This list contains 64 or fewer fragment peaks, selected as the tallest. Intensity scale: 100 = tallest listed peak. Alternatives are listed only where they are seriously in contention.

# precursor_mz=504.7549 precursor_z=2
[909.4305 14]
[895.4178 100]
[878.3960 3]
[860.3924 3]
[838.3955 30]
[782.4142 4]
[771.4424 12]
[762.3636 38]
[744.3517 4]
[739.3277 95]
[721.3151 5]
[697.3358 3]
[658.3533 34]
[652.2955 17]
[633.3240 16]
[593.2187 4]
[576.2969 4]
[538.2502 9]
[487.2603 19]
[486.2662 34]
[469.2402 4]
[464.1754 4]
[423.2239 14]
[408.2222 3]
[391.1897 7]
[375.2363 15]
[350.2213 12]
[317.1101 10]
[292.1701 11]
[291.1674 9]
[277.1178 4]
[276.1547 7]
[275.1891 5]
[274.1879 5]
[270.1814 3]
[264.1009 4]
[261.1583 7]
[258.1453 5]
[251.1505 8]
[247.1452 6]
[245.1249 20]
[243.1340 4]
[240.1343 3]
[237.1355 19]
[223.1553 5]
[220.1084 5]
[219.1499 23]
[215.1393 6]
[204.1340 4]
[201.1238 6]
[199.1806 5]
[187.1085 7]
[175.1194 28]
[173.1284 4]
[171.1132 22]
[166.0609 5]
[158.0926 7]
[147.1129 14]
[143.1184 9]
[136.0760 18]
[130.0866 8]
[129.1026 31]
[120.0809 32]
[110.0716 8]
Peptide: LGVSNDFEK
Confidence in the match: very strong
Runners-up: none
PTMs: none; Calculated monoisotopic mass: 1007.4924 Da; Bonds covered: 8 of 8; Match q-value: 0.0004; From protein: Uncharacterized protein (MMP0991, Q6LYK0); Protein positions: 137-145; Taxon: Methanococcus maripaludis; Residues whose order the peaks leave open: none
What each peak is:
imm. F: 120.0809
y1-H2O+: 129.1026
y1-NH3+: 130.0866
a2+: 143.1184
y1+: 147.1129
b2+: 171.1132
int VS: 187.1085
y2-H2O+: 258.1453
b3+: 270.1814
y2+: 276.1547
int FE: 277.1178
int SND: 317.1101
y3+: 423.2239
int SNDF: 464.1754
y4+: 538.2502
y5+: 652.2955
y6-H2O+: 721.3151
y6+: 739.3277
y7+: 838.3955
y8-NH3+: 878.3960
y8+: 895.4178

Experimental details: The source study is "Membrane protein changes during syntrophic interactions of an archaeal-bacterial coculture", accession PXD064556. Species listed for the study: Nitratidesulfovibrio vulgaris str. Hildenborough and Methanococcus maripaludis S2. Sample conditions: treatment: monoculture; material: whole cells; medium: CCMA medium, anaerobic, 37 °C; time: stationary phase. Protease used: trypsin. These are HCD spectra acquired on Orbitrap Exploris 480.